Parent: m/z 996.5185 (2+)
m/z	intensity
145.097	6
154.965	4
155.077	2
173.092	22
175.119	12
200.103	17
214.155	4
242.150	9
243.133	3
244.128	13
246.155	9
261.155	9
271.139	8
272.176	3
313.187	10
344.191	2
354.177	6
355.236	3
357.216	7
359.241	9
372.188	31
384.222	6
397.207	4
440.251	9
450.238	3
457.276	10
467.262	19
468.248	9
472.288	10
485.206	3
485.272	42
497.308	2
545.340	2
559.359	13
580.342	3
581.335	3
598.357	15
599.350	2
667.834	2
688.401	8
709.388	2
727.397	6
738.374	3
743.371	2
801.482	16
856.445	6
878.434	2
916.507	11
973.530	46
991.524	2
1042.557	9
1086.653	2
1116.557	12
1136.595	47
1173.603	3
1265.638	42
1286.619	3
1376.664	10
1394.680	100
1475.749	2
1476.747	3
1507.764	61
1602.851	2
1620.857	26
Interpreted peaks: [(145.10, "a2+"), (173.09, "b2+"), (175.12, "y1+"), (200.10, "int(AQ)"), (214.16, "int(QL-CO)"), (242.15, "int(QL)"), (243.13, "int(IE)"), (244.13, "b3+"), (246.16, "y2+"), (271.14, "int(AAQ)"), (313.19, "int(AQL)"), (344.19, "a4+"), (354.18, "b4-H2O+"), (355.24, "int(QLI)"), (359.24, "y3+"), (372.19, "b4+"), (384.22, "int(AAQL)"), (457.28, "a5+"), (467.26, "b5-H2O+"), (468.25, "b5-NH3+"), (485.27, "b5+"), (559.36, "y5+"), (580.34, "b6-H2O+"), (581.34, "b6-NH3+"), (598.36, "b6+"), (688.40, "y6+"), (709.39, "b7-H2O+"), (727.40, "b7+"), (801.48, "y7+"), (856.45, "b8+"), (916.51, "y8+"), (973.53, "y9+"), (1136.60, "y10+"), (1265.64, "y11+"), (1286.62, "b12-H2O+"), (1376.66, "y12-H2O+"), (1394.68, "y12+"), (1507.76, "y13+"), (1602.85, "y14-H2O+"), (1620.86, "y14+")]
Best hit: TAAQLIEEYGDLESLLAR
P(correct): 0.99
Modifications: none | Elemental formula: C87H142N22O31 | Monoisotopic mass: 1991.0211 Da | Bonds covered: 15 of 17 | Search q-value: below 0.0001 | From protein: DNA polymerase I (polA, A1B356) | Precursor neutral mass: 1991.022 Da

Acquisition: The sample material stems from Paracoccus denitrificans SD1. The sample: material: cells. Enzyme used for proteolysis: trypsin. Which instrument and fragmentation? Orbitrap Exploris 480 and HCD.